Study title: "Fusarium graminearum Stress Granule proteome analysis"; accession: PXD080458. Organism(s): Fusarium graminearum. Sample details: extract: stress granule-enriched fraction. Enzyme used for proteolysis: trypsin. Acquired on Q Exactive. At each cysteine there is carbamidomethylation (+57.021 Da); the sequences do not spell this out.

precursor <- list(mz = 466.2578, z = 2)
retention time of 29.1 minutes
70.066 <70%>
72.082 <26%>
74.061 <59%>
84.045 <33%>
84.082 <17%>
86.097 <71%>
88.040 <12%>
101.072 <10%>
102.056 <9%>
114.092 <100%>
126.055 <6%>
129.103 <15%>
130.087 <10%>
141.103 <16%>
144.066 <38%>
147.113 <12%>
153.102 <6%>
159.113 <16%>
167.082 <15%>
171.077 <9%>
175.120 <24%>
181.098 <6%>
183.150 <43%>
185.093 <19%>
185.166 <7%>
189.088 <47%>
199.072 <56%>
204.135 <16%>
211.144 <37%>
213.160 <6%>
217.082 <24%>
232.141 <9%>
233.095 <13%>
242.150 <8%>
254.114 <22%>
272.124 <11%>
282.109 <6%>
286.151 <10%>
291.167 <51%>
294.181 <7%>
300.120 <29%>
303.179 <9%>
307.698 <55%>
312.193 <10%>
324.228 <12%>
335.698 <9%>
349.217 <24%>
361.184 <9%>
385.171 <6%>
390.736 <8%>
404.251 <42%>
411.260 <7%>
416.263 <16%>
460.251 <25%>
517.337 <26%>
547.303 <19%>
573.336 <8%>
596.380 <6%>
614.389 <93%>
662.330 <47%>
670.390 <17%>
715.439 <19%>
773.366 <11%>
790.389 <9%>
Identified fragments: 70.066 imm(P), 74.061 imm(T), 84.082 imm(K-NH3), 86.097 imm(L/I), 88.040 a1, 129.103 y1-H2O, 130.087 y1-NH3, 147.113 y1, 183.150 int. PL-CO, 189.088 a2, 199.072 b2-H2O, 204.135 y2, 211.144 int. PL, 217.082 b2, 291.167 y3, 294.181 int. TPL-H2O, 300.120 b3-H2O, 307.698 y6^2+, 312.193 int. TPL, 324.228 int. PLL, 349.217 y7-H2O^2+, 404.251 y4, 411.260 int. PLLS, 517.337 y5, 596.380 y6-H2O, 614.389 y6, 715.439 y7
Peptide call: DTTPLLSGK, firm, 99%
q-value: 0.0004 | Species: Gibberella zeae | Measured neutral mass: 930.501 Da
Apparently also in the isolation window: EMPIVEGR (2+), giving 175.120 y1, 232.141 y2, 361.184 y3, 460.251 y4, 573.336 y5, 670.390 y6